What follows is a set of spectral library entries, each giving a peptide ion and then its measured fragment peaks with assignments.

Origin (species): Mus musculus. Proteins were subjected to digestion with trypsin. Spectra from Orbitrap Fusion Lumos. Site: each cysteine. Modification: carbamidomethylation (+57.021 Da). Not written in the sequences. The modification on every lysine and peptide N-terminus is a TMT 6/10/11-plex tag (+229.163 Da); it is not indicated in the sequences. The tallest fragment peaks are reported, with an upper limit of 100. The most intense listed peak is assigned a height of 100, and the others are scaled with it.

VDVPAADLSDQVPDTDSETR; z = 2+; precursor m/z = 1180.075
(110.246, 2)
(116.548, 2)
(120.259, 2)
(121.671, 2)
(140.656, 2)
(140.960, 2)
(144.827, 2)
(148.024, 3)
(148.041, 2)
(175.118, 7) <y1>
(188.159, 4)
(213.086, 3) <PD internal>
(217.081, 2) <DT internal>
(218.459, 2)
(230.170, 29) <cleaved tag>
(236.780, 2)
(240.134, 3) <PAA internal>
(259.139, 3) <y2-NH3>
(276.166, 21) <y2>
(280.704, 2)
(301.243, 13) <a1>
(320.728, 3)
(329.238, 9) <b1>
(335.279, 2)
(355.160, 6) <PAAD internal>
(372.280, 3)
(381.813, 2)
(397.496, 2)
(405.209, 3) <y3>
(429.160, 4) <PDTD internal>
(443.263, 3)
(444.265, 100) <b2>
(468.244, 4) <PAADL internal>
(492.241, 27) <y4>
(515.339, 11) <a3>
(523.998, 3)
(543.333, 17) <b3>
(589.503, 2)
(605.769, 3)
(609.217, 2)
(637.951, 2)
(640.388, 3) <b4>
(645.235, 3) <PDTDSE internal>
(708.315, 27) <y6>
(711.421, 9) <b5>
(798.359, 4)
(897.487, 13) <b7>
(920.394, 10) <y8>
(1026.479, 3)
(1109.245, 3)
(1130.500, 3) <y10-NH3>
(1147.520, 9) <y10>
(1162.521, 4)
(1212.624, 4) <b10>
(1341.677, 3)
(1392.216, 3)
(1462.666, 8) <y13>
(1816.813, 6) <y17>
(1917.877, 3)
ID confidence: 0.99

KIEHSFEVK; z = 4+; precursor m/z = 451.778
(102.055, 2) <imm(E)>
(110.071, 23) <imm(H)>
(120.080, 24) <imm(F)>
(124.751, 1)
(125.718, 1)
(136.075, 1)
(144.080, 1)
(144.777, 1)
(168.587, 1)
(175.119, 2)
(175.156, 2)
(182.158, 1)
(183.112, 3)
(188.159, 2)
(189.102, 2)
(201.123, 2)
(203.536, 1)
(207.112, 13) <SF-CO internal>
(215.722, 1)
(220.150, 2)
(230.170, 24) <cleaved tag>
(235.107, 3) <SF internal>
(238.175, 1) <y2²⁺>
(247.603, 1)
(248.180, 6)
(249.123, 4)
(260.144, 2)
(265.493, 2)
(280.220, 7)
(289.088, 1)
(294.217, 9) <b1²⁺>
(308.213, 3)
(308.971, 2)
(313.544, 9)
(318.143, 2)
(319.218, 2)
(329.213, 1)
(331.254, 2)
(334.102, 2)
(336.762, 9)
(341.884, 2)
(343.752, 3)
(350.759, 8) <b2²⁺>
(351.837, 1)
(351.886, 14) <b5³⁺>
(356.146, 2)
(359.248, 2) <y1-NH3>
(376.275, 52) <y1>
(391.578, 5)
(393.286, 4)
(400.782, 2)
(405.748, 3)
(406.138, 2)
(414.779, 8)
(428.921, 1)
(430.304, 3)
(433.310, 2)
(435.265, 2)
(442.290, 2)
(461.815, 3)
(469.311, 3)
(475.344, 38) <y2>
(495.211, 2)
(503.815, 2)
(517.821, 2)
(526.825, 3)
(544.387, 2)
(559.431, 3) <a1>
(587.429, 4) <b1>
(591.856, 3) <b6-H2O²⁺>
(600.860, 4) <b6²⁺>
(604.386, 28) <y3>
(645.432, 2)
(651.386, 3)
(665.381, 3) <b7²⁺>
(672.429, 4)
(700.515, 2) <b2>
(710.215, 2)
(739.533, 2)
(748.524, 5)
(751.456, 6) <y4>
(782.494, 3)
(801.559, 32) <a3>
(810.488, 3)
(829.502, 2)
(829.554, 100) <b3>
(938.618, 33) <a4>
(966.612, 54) <b4>
(1007.639, 9)
(1025.650, 24) <a5>
(1026.593, 2)
(1035.634, 25) <b5-H2O>
(1044.662, 2)
(1053.645, 19) <b5>
(1154.707, 17)
(1171.744, 15)
(1242.118, 2)
(1425.700, 2)
(1467.511, 2)
ID confidence: 0.99

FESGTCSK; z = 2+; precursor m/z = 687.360
(157.133, 3)
(175.119, 1)
(175.156, 6)
(188.159, 8)
(229.166, 2)
(230.170, 77) <cleaved tag>
(248.180, 4)
(307.182, 2)
(313.244, 2)
(330.270, 2)
(344.249, 1)
(349.243, 13) <a1>
(357.140, 1)
(376.275, 11) <y1>
(377.238, 17) <b1>
(386.271, 2)
(463.307, 10) <y2>
(467.213, 2)
(478.286, 10) <a2>
(506.281, 23) <b2>
(531.371, 1)
(565.318, 5) <a3>
(568.260, 2)
(593.312, 9) <b3>
(596.316, 2)
(621.363, 2)
(622.338, 1) <a4>
(623.338, 10) <y3>
(625.280, 3)
(650.335, 7) <b4>
(659.419, 1)
(665.347, 5)
(669.352, 3)
(672.353, 2)
(707.355, 2) <y4-NH3>
(712.313, 3)
(723.387, 6) <a5>
(733.370, 1) <b5-H2O>
(751.382, 5) <b5>
(768.409, 1)
(781.406, 10) <y5>
(820.403, 2)
(823.346, 1)
(841.356, 3)
(850.427, 2) <y6-H2O>
(868.439, 22) <y6>
(883.416, 4) <a6>
(893.399, 1) <b6-H2O>
(911.413, 7) <b6>
(970.449, 3) <a7>
(979.470, 4) <y7-H2O>
(980.430, 1) <b7-H2O>
(988.421, 2)
(997.481, 13) <y7>
(998.445, 4) <b7>
(1016.454, 10)
(1061.462, 4)
(1126.569, 2)
(1144.548, 13)
(1173.559, 3)
(1181.563, 2)
(1186.559, 2)
(1198.574, 2)
(1199.570, 13)
(1216.589, 21)
(1217.585, 100)
(1355.702, 7)
ID confidence: 0.99

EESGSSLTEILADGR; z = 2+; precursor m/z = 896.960
(103.801, 3)
(107.734, 3)
(117.168, 3)
(142.151, 4)
(158.092, 10) <y1-NH3>
(173.149, 8)
(175.118, 10) <y1>
(175.155, 8)
(177.300, 4)
(178.658, 4)
(180.704, 4)
(180.901, 4)
(181.982, 3)
(185.070, 9)
(186.152, 5)
(193.988, 4)
(211.048, 4)
(213.066, 10)
(215.113, 5) <y2-NH3>
(230.169, 67) <cleaved tag>
(232.140, 100) <y2>
(238.729, 5)
(249.965, 5)
(258.625, 5)
(282.105, 6)
(317.201, 7)
(322.027, 6)
(330.141, 5) <y3-NH3>
(331.217, 18) <a1>
(349.242, 9)
(351.325, 5)
(359.212, 29) <b1>
(376.275, 9)
(377.238, 9)
(391.206, 5)
(452.535, 6)
(460.260, 13) <a2>
(463.331, 5)
(488.253, 18) <b2>
(490.322, 11)
(510.756, 6)
(528.256, 5)
(531.288, 6) <y5>
(575.285, 6) <b3>
(626.278, 5)
(632.306, 6) <b4>
(644.371, 11) <y6>
(719.340, 12) <b5>
(731.335, 6)
(773.414, 6) <y7>
(788.360, 10) <b6-H2O>
(806.373, 11) <b6>
(871.211, 6)
(887.953, 8) <precursor-H2O²⁺>
(891.456, 7) <a7>
(919.454, 11) <b7>
(1002.495, 7) <b8-H2O>
(1020.502, 11) <b8>
(1022.408, 5)
(1074.581, 8) <y10>
(1120.071, 5)
(1131.533, 11) <b9-H2O>
(1149.547, 34) <b9>
(1161.610, 8) <y11>
(1186.035, 5)
(1262.632, 10) <b10>
(1305.663, 17) <y13>
(1313.088, 6)
(1347.963, 6)
(1375.708, 7) <b11>
(1422.624, 5)
(1434.701, 18) <y14>
(1490.035, 6)
(1521.736, 6)
(1561.775, 8) <b13>
(1620.772, 13)
(1637.788, 18)
(1638.789, 43)
ID confidence: 0.99

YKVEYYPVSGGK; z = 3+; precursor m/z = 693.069
(103.940, 1)
(104.878, 1)
(109.113, 3)
(109.135, 1)
(110.071, 2)
(112.087, 2)
(116.070, 2)
(120.081, 2)
(124.361, 2)
(125.508, 2)
(136.075, 9) <imm(Y)>
(151.888, 2)
(153.053, 2)
(157.118, 2)
(157.132, 2)
(158.092, 3)
(159.229, 2)
(159.859, 2)
(175.119, 5)
(175.156, 5)
(178.282, 3)
(182.508, 2)
(187.705, 2)
(188.159, 4)
(194.791, 2)
(197.128, 6) <PV internal>
(198.678, 2)
(224.030, 2)
(229.167, 2)
(230.170, 52) <cleaved tag>
(232.140, 3)
(236.013, 2)
(247.196, 3)
(256.275, 2)
(315.259, 5)
(337.259, 11)
(343.255, 3)
(361.751, 8)
(365.238, 3) <a1>
(369.558, 2)
(375.749, 8) <b2²⁺>
(376.275, 8) <y1>
(393.233, 5) <b1>
(425.283, 9) <b3²⁺>
(433.297, 10) <y2>
(456.338, 5)
(467.811, 3)
(468.279, 3)
(475.806, 15)
(489.305, 6)
(512.300, 3)
(570.376, 2)
(570.837, 4)
(577.350, 62) <y4>
(594.364, 8)
(598.225, 3)
(616.349, 2)
(629.866, 3)
(638.368, 7)
(671.322, 3)
(676.418, 18) <y5>
(679.899, 3)
(722.496, 2) <a2>
(750.491, 8) <b2>
(755.461, 3) <y6-H2O>
(772.469, 3)
(773.471, 59) <y6>
(821.477, 3)
(821.563, 9) <a3>
(822.477, 9)
(849.559, 6) <b3>
(850.474, 2)
(870.148, 2)
(892.494, 2)
(924.523, 4)
(930.503, 3)
(936.533, 9) <y7>
(950.610, 4) <a4>
(957.542, 4)
(965.246, 2)
(978.601, 100) <b4>
(984.544, 4)
(1043.579, 3)
(1047.568, 3)
(1099.597, 5) <y8>
(1113.669, 41) <a5>
(1119.605, 3)
(1120.607, 7)
(1141.664, 68) <b5>
(1147.602, 2)
(1148.603, 9)
(1229.699, 3)
(1276.732, 41) <a6>
(1304.728, 51) <b6>
(1400.795, 3)
(1500.848, 5) <b8>
(1765.963, 3)
(1920.068, 13)
ID confidence: 0.99

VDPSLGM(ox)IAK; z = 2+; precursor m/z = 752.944
(110.071, 3)
(133.046, 1)
(151.223, 1)
(152.539, 1)
(158.430, 1)
(162.774, 1)
(175.156, 4)
(178.288, 2)
(188.159, 3)
(192.206, 1)
(196.652, 1)
(200.969, 1)
(209.547, 1)
(230.170, 35) <cleaved tag>
(234.227, 1)
(248.181, 2)
(263.138, 2)
(273.212, 3)
(275.323, 1)
(277.045, 2)
(279.140, 1)
(280.575, 1)
(282.108, 2)
(288.236, 2)
(301.243, 15) <a1>
(314.719, 1)
(329.238, 11) <b1>
(346.264, 2)
(348.015, 1)
(372.280, 5)
(372.936, 1)
(376.275, 15) <y1>
(392.907, 2)
(416.270, 4) <a2>
(439.007, 2)
(444.216, 2)
(444.265, 65) <b2>
(447.312, 11) <y2>
(530.277, 2)
(560.396, 6) <y3>
(628.348, 4) <b4>
(643.434, 4) <y4-CH4SO>
(692.913, 9)
(700.455, 11) <y5-CH4SO>
(711.943, 2)
(713.439, 5) <a5>
(720.996, 2)
(741.434, 6) <b5>
(743.939, 2) <precursor-H2O²⁺>
(745.432, 5)
(750.363, 2)
(798.456, 5) <b6>
(813.540, 3) <y6-CH4SO>
(840.500, 3)
(881.492, 3) <b7-CH4SO>
(900.571, 2) <y7-CH4SO>
(940.565, 6)
(997.622, 42) <y8-CH4SO>
(1061.620, 5) <y8>
(1065.613, 4) <b9-CH4SO>
(1112.649, 7) <y9-CH4SO>
(1176.648, 2) <y9>
(1211.715, 3)
(1266.739, 2)
(1282.753, 3)
(1283.758, 13)
(1348.746, 4)
(1440.881, 100)
ID confidence: 0.99